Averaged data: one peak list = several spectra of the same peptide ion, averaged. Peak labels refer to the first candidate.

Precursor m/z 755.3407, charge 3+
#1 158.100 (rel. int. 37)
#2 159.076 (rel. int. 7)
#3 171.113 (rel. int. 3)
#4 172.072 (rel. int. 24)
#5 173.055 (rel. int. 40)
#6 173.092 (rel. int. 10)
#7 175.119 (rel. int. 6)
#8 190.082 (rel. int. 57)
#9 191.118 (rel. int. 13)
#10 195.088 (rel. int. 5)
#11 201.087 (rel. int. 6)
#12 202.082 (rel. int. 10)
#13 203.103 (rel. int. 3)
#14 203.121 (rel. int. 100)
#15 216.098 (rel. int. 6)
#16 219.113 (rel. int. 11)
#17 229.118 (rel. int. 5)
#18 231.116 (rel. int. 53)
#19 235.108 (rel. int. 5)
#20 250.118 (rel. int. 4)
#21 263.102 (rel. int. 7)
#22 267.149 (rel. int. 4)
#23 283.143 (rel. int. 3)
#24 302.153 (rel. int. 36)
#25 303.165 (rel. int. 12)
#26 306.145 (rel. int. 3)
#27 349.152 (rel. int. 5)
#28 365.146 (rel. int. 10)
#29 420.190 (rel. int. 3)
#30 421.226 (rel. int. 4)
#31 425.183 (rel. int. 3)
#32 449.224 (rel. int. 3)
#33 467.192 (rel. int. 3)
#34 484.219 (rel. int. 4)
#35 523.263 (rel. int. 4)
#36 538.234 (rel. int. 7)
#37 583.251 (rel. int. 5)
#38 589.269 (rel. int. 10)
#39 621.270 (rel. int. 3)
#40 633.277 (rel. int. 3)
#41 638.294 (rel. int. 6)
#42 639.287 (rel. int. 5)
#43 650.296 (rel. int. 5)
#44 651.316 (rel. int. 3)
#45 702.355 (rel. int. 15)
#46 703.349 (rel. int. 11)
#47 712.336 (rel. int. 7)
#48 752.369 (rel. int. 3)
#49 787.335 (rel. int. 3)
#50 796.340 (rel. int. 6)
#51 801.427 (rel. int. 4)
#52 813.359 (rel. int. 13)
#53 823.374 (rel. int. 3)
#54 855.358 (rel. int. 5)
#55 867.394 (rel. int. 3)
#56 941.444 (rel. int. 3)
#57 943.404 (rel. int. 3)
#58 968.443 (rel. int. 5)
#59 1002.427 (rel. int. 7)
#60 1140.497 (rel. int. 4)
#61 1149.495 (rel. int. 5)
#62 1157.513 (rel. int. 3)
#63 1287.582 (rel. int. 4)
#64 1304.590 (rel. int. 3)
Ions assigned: y2 +NG = 190.08, y3 +I = 303.17, y7 = 712.34, y9 +TQ = 941.44, y11 +DT = 1157.51, y12 +F = 1304.59, b2 +MV = 231.12, b3 +A = 302.15, b4 +F = 449.22, b6 +SN = 650.30, b7 +Y = 813.36, y2-H2O = 172.07, y2-NH3 = 173.06, y6-NH3 = 638.29, y8-NH3 = 823.37, y11-NH3 = 1140.50, b7-NH3 = 796.34, b8-NH3 = 943.40, a2 = 203.12, a4 = 421.23, int VA = 171.11, int AF-CO = 191.12, int GH = 195.09, int SN = 202.08, int TT = 203.10, int SQ = 216.10, int AF = 219.11, int FS = 235.11, int FD = 263.10, int AFS = 306.15, int FSN = 349.15, int SNY = 365.15, int AFSN = 420.19, int NYF = 425.18, y6-NH3 iso1 = 639.29
Leading candidate: MVAFSNYFFDTTQGHSQING, 0.99
Backbone bonds with an ion: 11 of 19
Taxon: Escherichia coli
Residues whose order the peaks leave open: M1-V2, S5-N6, D10-T11, T12-Q13, G14-Q17, N19-G20

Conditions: The specimen is from Escherichia coli. The experiment used HCD for fragmentation.